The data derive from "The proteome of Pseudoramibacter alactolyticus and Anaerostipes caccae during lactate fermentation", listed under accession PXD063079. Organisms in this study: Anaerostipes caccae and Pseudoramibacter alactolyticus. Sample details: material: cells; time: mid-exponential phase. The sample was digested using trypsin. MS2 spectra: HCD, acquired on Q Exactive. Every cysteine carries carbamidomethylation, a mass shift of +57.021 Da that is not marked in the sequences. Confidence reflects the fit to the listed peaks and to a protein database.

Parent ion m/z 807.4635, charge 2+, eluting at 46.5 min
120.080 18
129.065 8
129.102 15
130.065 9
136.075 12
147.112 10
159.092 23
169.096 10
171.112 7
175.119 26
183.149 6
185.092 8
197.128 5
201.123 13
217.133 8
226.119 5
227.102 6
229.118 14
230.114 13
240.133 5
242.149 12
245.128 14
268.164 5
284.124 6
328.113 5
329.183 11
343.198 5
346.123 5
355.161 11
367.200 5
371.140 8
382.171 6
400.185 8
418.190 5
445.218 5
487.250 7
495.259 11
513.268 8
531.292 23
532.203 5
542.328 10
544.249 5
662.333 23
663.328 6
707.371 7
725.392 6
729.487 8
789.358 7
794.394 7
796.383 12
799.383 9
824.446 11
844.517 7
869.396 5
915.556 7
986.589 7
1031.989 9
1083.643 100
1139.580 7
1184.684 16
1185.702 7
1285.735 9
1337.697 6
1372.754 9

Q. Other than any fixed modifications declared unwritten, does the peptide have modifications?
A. No, there is none to report.

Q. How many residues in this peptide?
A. The peptide has 17 residues.

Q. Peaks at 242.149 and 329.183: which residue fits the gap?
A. Difference 87.034, in line with serine (S) (residue mass 87.032).

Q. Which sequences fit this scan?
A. GALSTTPAADLGSIVIK
P(correct): 99%

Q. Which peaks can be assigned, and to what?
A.
1083.643: y(11)
1184.684: y(12)
129.102: y(1)-H2O
242.149: b(3)
329.183: b(4)
355.161: internal PAAD
542.328: y(11)²⁺
147.112: y(1)
1285.735: y(13)
1372.754: y(14)
729.487: y(7)
513.268: b(6)-H2O
129.065: b(2)
915.556: y(9)
986.589: y(10)
844.517: y(8)
240.133: internal PAA

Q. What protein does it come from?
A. Acetyl-CoA acetyltransferase (ANACAC_00256, B0M9N4, Anaerostipes caccae), residues 20 to 36.

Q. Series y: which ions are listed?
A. y1, y7, y8, y9, y10, y11, y12, y13 and y14.

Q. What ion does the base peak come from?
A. At m/z 1083.643 the ion is y(11), which denotes the last 11 residues (PAADLGSIVIK), charge 1+.

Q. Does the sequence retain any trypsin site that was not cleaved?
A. None present.